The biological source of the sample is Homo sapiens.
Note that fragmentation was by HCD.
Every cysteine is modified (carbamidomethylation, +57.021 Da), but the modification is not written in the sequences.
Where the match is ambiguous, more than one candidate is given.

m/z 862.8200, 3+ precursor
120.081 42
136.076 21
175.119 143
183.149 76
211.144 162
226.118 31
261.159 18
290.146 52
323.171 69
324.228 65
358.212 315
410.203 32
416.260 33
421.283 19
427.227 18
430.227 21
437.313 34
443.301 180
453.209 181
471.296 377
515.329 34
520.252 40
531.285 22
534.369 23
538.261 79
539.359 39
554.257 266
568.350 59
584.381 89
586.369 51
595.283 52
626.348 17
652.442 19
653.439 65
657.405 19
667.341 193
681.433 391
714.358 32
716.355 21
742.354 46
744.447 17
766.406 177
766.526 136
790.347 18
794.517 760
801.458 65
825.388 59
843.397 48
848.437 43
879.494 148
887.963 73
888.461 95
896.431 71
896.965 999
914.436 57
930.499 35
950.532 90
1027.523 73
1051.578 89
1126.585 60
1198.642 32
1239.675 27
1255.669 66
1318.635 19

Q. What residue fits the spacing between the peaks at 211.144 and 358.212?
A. Gap 147.068: phenylalanine (F), residue mass 147.068.

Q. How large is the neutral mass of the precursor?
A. Take the m/z, subtract 1.00728, multiply what remains by 3, and you get 2585.438 Da.

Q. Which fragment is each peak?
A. 120.081 immonium F, 136.076 immonium Y, 175.119 y1, 183.149 a2, 211.144 b2, 226.118 internal PQ, 261.159 internal LF, 290.146 y2, 323.171 internal PPQ, 324.228 internal LPL, 358.212 b3, 410.203 internal PPQS, 421.283 internal PLIP, 437.313 internal LPLI, 443.301 a4, 453.209 y3, 471.296 b4, 538.261 internal PPQSQ, 554.257 y4, 568.350 b5, 595.283 internal PPQSQG, 653.439 a6, 667.341 y5, 681.433 b6, 766.406 y6, 766.526 a7, 794.517 b7, 848.437 y15++, 879.494 y7, 887.963 y16-H2O++, 888.461 y16-H2O++ 13C, 896.965 y16++, 950.532 y8, 1051.578 y9, 1198.642 y10, 1255.669 y11

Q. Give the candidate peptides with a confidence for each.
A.
  PLFLPLIPPQSQGFTAIVLTYDR | probable, 90%